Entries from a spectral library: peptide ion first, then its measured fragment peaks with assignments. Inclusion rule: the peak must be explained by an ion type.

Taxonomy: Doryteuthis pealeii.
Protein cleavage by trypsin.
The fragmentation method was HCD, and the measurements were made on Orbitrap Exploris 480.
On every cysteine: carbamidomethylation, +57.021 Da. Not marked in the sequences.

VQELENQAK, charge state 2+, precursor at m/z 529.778
> (942.45 42) "y8-NH3"
> (831.42 100) "y7"
> (814.40 14) "y7-NH3"
> (813.41 26) "y7-H2O"
> (702.38 53) "y6"
> (589.29 49) "y5"
> (571.28 14) "y5-H2O"
> (471.24 48) "y8-H2O^2"
> (460.25 56) "y4"
> (443.23 16) "y4-NH3"
> (357.18 22) "b3"
> (346.21 13) "y3"
> (329.18 19) "a3"
> (258.11 14) "internal QE"
> (244.09 16) "internal EN"
> (243.13 16) "internal EL"
> (243.11 21) "internal NQ"
> (228.13 83) "b2"
> (226.08 16) "internal EN-H2O"
> (218.15 22) "y2"
> (211.11 55) "b2-NH3"
> (147.11 89) "y1"
> (130.09 33) "y1-NH3"
> (129.10 81) "y1-H2O"
Confidence in the match: 99%